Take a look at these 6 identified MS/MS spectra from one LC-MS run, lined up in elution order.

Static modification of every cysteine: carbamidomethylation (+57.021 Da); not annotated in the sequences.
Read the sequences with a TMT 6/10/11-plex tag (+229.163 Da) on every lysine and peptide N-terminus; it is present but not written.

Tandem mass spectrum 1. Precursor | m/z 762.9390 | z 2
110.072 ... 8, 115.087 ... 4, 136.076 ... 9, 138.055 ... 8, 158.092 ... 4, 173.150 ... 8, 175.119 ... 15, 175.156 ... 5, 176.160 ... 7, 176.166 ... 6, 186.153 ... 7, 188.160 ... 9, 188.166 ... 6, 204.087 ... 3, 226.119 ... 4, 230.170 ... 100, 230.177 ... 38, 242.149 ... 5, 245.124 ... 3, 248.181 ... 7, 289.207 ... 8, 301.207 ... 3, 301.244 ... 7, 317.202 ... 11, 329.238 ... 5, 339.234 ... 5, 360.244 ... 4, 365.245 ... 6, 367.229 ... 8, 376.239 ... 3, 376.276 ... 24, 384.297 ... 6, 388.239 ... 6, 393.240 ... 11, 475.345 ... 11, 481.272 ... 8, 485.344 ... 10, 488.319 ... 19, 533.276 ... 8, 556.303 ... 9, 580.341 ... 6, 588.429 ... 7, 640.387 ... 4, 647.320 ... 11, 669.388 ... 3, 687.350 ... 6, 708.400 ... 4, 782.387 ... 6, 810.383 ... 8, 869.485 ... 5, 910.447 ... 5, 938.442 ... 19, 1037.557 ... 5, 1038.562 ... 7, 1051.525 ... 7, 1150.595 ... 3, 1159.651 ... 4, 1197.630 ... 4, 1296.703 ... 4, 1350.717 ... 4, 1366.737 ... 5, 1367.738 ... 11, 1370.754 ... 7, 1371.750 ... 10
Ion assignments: {"y1": 175.119, "y4": 488.319, "b1": 367.229, "b2": 481.272, "b3": 580.341, "b4": 708.400, "b7": 1037.557, "y1-NH3": 158.092, "y2-NH3": 245.124, "a1": 339.234, "immonium H": 110.072, "whole tag": 230.170}
Proposed peptide: HNVQTLDIISR
Probability correct: 90%
Mods: only the fixed ones
Precursor mass error: +0.8 ppm
Bond coverage: 6 of 10
Source protein: Amidophosphoribosyltransferase (PPAT, Q06203)
Probably co-isolated: SSENYQIVK [z=2] - y1 376.276, y2 475.345, b3 533.276, y3 588.429, b4 647.320, b5 810.383, b6 938.442, b7 1051.525, b8 1150.595

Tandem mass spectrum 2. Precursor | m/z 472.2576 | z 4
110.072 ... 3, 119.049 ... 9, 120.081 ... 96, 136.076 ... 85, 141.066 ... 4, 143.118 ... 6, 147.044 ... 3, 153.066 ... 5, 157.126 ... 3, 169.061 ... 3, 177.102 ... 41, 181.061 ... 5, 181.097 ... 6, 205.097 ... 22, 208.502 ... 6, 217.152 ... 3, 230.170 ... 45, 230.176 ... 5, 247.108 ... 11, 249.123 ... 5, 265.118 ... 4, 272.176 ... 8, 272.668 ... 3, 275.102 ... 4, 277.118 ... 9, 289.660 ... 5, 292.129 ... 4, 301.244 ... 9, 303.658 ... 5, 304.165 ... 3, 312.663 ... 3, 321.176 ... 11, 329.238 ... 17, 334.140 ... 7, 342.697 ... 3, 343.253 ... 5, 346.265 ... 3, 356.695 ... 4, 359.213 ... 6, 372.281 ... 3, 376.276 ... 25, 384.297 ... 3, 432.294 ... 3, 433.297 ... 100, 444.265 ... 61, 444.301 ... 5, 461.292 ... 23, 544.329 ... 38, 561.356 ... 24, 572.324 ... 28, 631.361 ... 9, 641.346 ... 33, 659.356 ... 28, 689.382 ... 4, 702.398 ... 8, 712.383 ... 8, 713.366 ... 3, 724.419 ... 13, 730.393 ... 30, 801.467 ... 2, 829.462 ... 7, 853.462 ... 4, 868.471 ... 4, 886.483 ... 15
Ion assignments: {"y1": 376.276, "y2": 433.297, "y2^2": 217.152, "y3": 561.356, "y4": 724.419, "y5": 853.462, "b1": 329.238, "b2": 444.265, "b3": 572.324, "b4": 659.356, "b5": 730.393, "b6": 829.462, "b7": 886.483, "y3-NH3^2": 272.668, "b4-H2O": 641.346, "b5-H2O": 712.383, "b5-NH3": 713.366, "b7-H2O": 868.471, "a1": 301.244, "a3": 544.329, "a4": 631.361, "a5": 702.398, "a6": 801.467, "internal-GF-CO": 177.102, "internal-GF": 205.097, "internal-FE-CO": 249.123, "internal-FE": 277.118, "internal-YQ": 292.129, "internal-VGF": 304.165, "internal-GFE": 334.140, "immonium F": 120.081, "immonium Y": 136.076, "whole tag": 230.170}
Proposed peptide: VDQSAVGFEYQGK
Probability correct: 99%
Mods: only the fixed ones
Precursor mass error: +1.4 ppm
Bond coverage: 12 of 12
Source protein: Src substrate cortactin (CTTN, Q14247)

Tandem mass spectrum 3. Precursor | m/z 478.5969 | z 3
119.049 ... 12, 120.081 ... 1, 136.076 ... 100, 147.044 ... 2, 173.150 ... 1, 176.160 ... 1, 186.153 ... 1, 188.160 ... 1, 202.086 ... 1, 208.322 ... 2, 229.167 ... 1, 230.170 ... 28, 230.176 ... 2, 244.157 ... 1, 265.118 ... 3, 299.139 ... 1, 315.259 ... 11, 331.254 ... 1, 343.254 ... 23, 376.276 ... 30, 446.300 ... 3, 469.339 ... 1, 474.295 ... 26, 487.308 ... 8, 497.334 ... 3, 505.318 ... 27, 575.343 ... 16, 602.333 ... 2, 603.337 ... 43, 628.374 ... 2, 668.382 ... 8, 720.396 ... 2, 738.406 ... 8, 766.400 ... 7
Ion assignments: {"y1": 376.276, "y2": 505.318, "y3": 668.382, "b1": 343.254, "b2": 474.295, "b3": 603.337, "b4": 766.400, "y2-H2O": 487.308, "y2-H2O^2": 244.157, "a1": 315.259, "a2": 446.300, "a3": 575.343, "a4": 738.406, "immonium Y": 136.076, "whole tag": 230.170}
Proposed peptide: IMEYYEK
Probability correct: 99%
Mods: only the fixed ones
Precursor mass error: +0.8 ppm
Bond coverage: 6 of 6

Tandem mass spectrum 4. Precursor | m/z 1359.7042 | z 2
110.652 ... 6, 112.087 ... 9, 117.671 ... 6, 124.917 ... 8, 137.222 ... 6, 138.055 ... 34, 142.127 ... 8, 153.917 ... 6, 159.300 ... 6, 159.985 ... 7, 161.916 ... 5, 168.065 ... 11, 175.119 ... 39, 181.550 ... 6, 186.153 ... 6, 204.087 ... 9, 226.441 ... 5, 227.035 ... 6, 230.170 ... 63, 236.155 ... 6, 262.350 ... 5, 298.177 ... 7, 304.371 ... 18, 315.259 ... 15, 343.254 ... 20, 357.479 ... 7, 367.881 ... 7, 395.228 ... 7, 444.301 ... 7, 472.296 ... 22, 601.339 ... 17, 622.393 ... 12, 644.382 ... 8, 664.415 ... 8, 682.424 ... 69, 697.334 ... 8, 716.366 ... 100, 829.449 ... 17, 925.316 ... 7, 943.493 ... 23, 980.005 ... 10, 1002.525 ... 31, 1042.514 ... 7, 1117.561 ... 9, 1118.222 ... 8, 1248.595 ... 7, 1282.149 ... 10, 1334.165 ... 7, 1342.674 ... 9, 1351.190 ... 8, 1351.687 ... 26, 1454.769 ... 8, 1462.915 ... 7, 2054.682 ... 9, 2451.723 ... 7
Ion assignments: {"y1": 175.119, "y6": 682.424, "b1": 343.254, "b2": 472.296, "b3": 601.339, "b4": 716.366, "b5": 829.449, "b6": 943.493, "b8": 1117.561, "b9": 1248.595, "y6-H2O": 664.415, "a1": 315.259, "a2": 444.301, "parent-NH3^2": 1351.190, "internal-PVT": 298.177, "internal-PPVT": 395.228, "immonium R-NH3": 112.087, "whole tag": 230.170}
Proposed peptide: LEEDINSSMTNSTAASRPPVTLR
Probability correct: 90%
Mods: only the fixed ones
Precursor mass error: +3.0 ppm
Bond coverage: 10 of 22
Source protein: Poly(rC)-binding protein 1 (PCBP1, Q15365)

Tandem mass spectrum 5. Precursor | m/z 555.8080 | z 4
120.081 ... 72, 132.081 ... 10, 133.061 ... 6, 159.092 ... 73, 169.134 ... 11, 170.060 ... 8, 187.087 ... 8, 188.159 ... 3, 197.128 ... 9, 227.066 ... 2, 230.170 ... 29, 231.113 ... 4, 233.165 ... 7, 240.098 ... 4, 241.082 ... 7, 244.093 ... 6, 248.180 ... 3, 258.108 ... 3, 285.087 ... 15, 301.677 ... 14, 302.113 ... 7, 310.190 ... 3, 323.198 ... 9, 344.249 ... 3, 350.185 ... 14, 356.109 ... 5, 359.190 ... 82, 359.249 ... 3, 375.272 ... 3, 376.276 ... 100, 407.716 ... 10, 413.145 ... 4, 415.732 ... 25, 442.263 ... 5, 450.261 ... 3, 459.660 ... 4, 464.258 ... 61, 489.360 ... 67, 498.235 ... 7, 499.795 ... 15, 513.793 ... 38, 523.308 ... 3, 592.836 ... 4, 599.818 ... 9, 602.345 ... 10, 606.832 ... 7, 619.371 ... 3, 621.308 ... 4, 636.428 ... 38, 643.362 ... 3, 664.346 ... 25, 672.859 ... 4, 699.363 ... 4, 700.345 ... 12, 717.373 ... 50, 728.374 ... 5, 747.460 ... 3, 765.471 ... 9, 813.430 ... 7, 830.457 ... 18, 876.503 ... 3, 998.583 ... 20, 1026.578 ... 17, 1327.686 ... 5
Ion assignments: {"y1": 376.276, "y2": 489.360, "y3": 636.428, "y4": 765.471, "b3": 602.345, "b3^2": 301.677, "b4": 717.373, "b4^2": 359.190, "b5": 830.457, "b5^2": 415.732, "b6^2": 464.258, "b7": 1026.578, "b7^2": 513.793, "b8^2": 606.832, "b9": 1327.686, "b9^2": 664.346, "b10^2": 728.374, "y1-NH3": 359.249, "y4-H2O": 747.460, "y5-NH3": 876.503, "b4-H2O": 699.363, "b4-NH3": 700.345, "b4-H2O^2": 350.185, "b5-NH3": 813.430, "a7": 998.583, "internal-PV-CO": 169.134, "internal-PV": 197.128, "internal-QE-H2O": 240.098, "internal-DQ": 244.093, "internal-QE": 258.108, "internal-WD": 302.113, "internal-PVWD": 498.235, "immonium F": 120.081, "immonium W": 159.092, "whole tag": 230.170}
Proposed peptide: RTDDIPVWDQEFLK
Probability correct: 99%
Mods: only the fixed ones
Precursor mass error: +1.7 ppm
Bond coverage: 11 of 13
Source protein: S-phase kinase-associated protein 1 (SKP1, P63208)

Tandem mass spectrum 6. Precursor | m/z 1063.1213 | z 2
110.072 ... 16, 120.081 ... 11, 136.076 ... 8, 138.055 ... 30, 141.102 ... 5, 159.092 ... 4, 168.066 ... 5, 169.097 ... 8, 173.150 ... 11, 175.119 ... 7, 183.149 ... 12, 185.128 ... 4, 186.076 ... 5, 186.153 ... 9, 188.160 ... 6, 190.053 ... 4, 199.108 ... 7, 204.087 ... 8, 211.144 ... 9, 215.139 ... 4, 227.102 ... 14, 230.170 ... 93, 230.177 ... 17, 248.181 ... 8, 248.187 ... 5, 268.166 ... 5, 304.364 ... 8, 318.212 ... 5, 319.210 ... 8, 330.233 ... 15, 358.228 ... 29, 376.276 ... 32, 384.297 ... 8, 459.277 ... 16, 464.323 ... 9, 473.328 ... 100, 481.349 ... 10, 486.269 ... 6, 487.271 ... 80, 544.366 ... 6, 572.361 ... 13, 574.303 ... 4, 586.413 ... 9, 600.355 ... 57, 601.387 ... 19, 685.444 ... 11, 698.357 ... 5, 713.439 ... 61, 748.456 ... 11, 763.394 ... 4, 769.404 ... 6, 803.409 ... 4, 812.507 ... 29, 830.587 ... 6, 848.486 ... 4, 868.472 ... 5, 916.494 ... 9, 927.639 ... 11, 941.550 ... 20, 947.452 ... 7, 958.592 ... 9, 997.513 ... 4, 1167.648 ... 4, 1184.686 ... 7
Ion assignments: {"y1": 376.276, "y2": 473.328, "y3": 544.366, "y4": 601.387, "y5": 748.456, "y7": 958.592, "y9": 1184.686, "b1": 358.228, "b2": 487.271, "b3": 600.355, "b4": 713.439, "b5": 812.507, "b6": 941.550, "b8": 1167.648, "a1": 330.233, "a2": 459.277, "a3": 572.361, "a4": 685.444, "internal-AP-CO": 141.102, "internal-AP": 169.097, "internal-PL-CO": 183.149, "internal-EP-CO": 199.108, "internal-PL": 211.144, "internal-EP": 227.102, "internal-PLFGA": 486.269, "immonium F": 120.081, "whole tag": 230.170}
Proposed peptide: QEILVEPEPLFGAPK
Probability correct: 99%
Mods: only the fixed ones
Precursor mass error: +2.1 ppm
Bond coverage: 12 of 14
Source protein: UBX domain-containing protein 7 (UBXN7, O94888)

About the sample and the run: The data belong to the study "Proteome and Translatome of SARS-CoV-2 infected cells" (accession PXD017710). Sample origin: Homo sapiens. Sample details: run type: fraction series; material: cells; fraction: 4. The digest was prepared with trypsin. Note that the data were acquired on Q Exactive HF with HCD fragmentation.